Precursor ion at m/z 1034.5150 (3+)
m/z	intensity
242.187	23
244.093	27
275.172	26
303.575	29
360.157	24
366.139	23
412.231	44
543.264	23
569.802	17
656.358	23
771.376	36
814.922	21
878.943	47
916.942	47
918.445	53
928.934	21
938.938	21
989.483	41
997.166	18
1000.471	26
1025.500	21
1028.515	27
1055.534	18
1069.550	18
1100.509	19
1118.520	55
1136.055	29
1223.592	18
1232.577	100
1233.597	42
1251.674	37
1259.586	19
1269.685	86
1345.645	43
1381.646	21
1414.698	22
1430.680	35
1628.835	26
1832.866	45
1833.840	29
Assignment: IKVDEFVTHSLPFDQINEAFDLMHAGK
Certainty: secure, 99%
Elemental formula: C141H213N35O42S; Error: -3.1 ppm; Cleavages seen: 15 of 26; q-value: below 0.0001; Species: Bos taurus
Fragment matches: [(1232.577, "y11+"), (1269.685, "b11+"), (1118.520, "y10+"), (918.445, "y8+"), (916.942, "y16++"), (878.943, "b15++"), (1832.866, "y16+"), (412.231, "y4+"), (1345.645, "y12+"), (989.483, "y9+"), (1251.674, "b11-H2O+"), (771.376, "y7+"), (1430.680, "y25++"), (1136.055, "y20++"), (244.093, "int. DQ"), (1028.515, "parent-H2O+++"), (1628.835, "b14+"), (275.172, "y3+"), (360.157, "int. PFD"), (242.187, "b2+"), (543.264, "y5+"), (656.358, "y6+"), (814.922, "b14++"), (1100.509, "y10-H2O+"), (1223.592, "b21++"), (1069.550, "b9+"), (569.802, "b10-H2O++")]

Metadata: Origin (species): Bos taurus. Sample details: strain: German Holstein; material: kidney cortex and medulla; medium: total mixed ration, 15% crude protein. Proteins were cut into peptides with trypsin. The instrument used was Q Exactive HF.